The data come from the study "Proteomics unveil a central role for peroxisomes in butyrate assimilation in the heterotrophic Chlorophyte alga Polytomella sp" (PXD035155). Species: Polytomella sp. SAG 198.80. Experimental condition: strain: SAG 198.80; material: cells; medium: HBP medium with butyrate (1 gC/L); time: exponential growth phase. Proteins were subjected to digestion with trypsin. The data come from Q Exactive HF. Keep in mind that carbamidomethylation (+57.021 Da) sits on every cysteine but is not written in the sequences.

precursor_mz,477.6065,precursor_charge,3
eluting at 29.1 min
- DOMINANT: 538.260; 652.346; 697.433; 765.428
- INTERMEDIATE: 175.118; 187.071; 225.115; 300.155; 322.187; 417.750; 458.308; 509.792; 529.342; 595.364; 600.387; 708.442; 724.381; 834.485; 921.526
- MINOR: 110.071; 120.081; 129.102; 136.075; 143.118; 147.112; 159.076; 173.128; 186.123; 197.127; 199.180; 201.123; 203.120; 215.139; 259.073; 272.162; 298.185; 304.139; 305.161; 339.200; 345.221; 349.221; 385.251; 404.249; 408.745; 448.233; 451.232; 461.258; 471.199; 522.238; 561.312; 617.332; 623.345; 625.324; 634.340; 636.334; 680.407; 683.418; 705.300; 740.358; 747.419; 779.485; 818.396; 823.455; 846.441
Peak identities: y1 175.118 | y5 529.342 | y6 600.387 | y7 697.433 | y7++ 349.221 | y8 834.485 | y8++ 417.750 | y9 921.526 | y10++ 509.792 | b3 300.155 | y7-NH3 680.407 | a2 215.139 | a3 272.162 | int. PAGL 339.200 | imm H 110.071
Peptide: ELGLPSHPAGLLAR
Match probability: 0.99
Also possible: n/a
Modified residues: none
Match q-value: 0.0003
Measured neutral mass: 1429.798 Da